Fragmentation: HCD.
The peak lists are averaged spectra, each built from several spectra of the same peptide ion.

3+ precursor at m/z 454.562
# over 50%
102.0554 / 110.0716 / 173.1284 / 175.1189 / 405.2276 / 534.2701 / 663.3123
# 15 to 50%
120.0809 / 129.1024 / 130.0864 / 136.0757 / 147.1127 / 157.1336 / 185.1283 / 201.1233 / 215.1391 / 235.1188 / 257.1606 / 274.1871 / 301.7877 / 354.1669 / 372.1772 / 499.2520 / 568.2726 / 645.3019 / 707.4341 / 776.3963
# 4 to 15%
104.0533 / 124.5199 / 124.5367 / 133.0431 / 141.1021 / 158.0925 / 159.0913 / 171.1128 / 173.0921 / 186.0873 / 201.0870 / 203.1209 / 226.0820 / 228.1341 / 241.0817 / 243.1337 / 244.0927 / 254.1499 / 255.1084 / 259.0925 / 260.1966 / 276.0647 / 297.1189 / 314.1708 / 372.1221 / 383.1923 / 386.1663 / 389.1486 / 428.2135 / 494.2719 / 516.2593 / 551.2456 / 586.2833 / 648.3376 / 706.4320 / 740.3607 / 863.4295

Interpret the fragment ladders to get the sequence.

Given a precursor m/z of 454.562 and a charge of 3+, the neutral mass equals 1360.664 Da.

y series, read from the C-terminus, starting from water plus a proton (19.018):
y1 175.1189: +156.1011 = R
y2 274.1871: +99.0682 = V
y3 405.2276: +131.0405 = M
y4 534.2701: +129.0425 = E
y5 663.3123: +129.0422 = E
y6 776.3963: +113.0840 = L/I
y7 863.4295: +87.0332 = S
Taking the last y ion from MH+ leaves 498.24 = a gap, not read here

b ions: N-terminus first, starting mass one proton (1.007):
b2 185.1283: +184.1210 = a gap (could be A + L/I, in either order)
b3 314.1708: +129.0425 = E
b4 428.2135: +114.0427 = N
b5 499.2520: +71.0385 = A
b6 586.2833: +87.0313 = S

So far the sequence reads {184.1210}ENASLEEMVR, with masses in place of the unread parts. L = Leu or Ile.

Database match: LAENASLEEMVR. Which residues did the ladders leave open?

184.1210: LA, 184.121 by calculation
The peptide's calculated mass is 1360.666 Da.

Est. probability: 99%
Peak assignments:
mz,ion
102.0554,E immonium
104.0533,M immonium
157.1336,a_2
158.0925,y_1-NH3
173.0921,AE-CO internal
173.1284,SL-CO internal
175.1189,y_1
185.1283,b_2
186.0873,NA internal
201.0870,AE internal
201.1233,SL internal
215.1391,LE-CO internal
226.0820,EN-H2O internal
241.0817,EE-H2O internal
243.1337,LE internal
244.0927,EN internal
257.1606,y_2-NH3
259.0925,EE internal
274.1871,y_2
314.1708,b_3
354.1669,LEE-H2O internal
372.1772,LEE internal
386.1663,AENA internal
405.2276,y_3
428.2135,b_4
499.2520,b_5
516.2593,y_4-H2O
534.2701,y_4
568.2726,b_6-H2O
586.2833,b_6
645.3019,y_5-H2O
663.3123,y_5
776.3963,y_6
863.4295,y_7